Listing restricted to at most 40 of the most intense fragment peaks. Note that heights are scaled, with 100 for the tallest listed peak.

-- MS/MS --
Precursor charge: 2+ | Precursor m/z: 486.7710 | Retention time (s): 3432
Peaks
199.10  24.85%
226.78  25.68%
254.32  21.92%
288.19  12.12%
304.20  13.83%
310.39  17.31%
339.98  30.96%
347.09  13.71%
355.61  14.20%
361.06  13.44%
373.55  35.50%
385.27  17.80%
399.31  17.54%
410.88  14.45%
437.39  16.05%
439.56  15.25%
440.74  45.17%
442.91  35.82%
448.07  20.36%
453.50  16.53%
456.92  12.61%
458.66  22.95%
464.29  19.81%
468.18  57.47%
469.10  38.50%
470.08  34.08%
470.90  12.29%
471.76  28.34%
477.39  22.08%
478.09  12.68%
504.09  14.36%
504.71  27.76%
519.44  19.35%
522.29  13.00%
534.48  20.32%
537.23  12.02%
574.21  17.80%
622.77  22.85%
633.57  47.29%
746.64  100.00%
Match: ILLVDDER - 0.90
Modified residues: none; Precursor error: -1.3 ppm; Share of listed intensity explained: 21%; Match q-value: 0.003; Source protein: Response regulator (Defa_17200, A0ABQ0E978); Location: 8-15; Neutral mass: 971.527 Da; Residues the ladder does not order: E7-R8
Ions assigned: y2 = 304.20, y4 = 534.48, y5 = 633.57, y6 = 746.64, b4 = 439.56, precursor-H2O^2+ = 478.09

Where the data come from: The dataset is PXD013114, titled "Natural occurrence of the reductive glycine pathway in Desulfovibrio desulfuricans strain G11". organism=Desulfovibrio falkowii. Experimental condition: strain: G11 (DSM 7057); material: cells; medium: heterotrophic (acetate/H2/CO2/sulphate); time: late exponential phase. Enzyme: trypsin. MS2 spectra: CID, acquired on LTQ Orbitrap. MS2 resolution: low (0.5 m/z tolerance).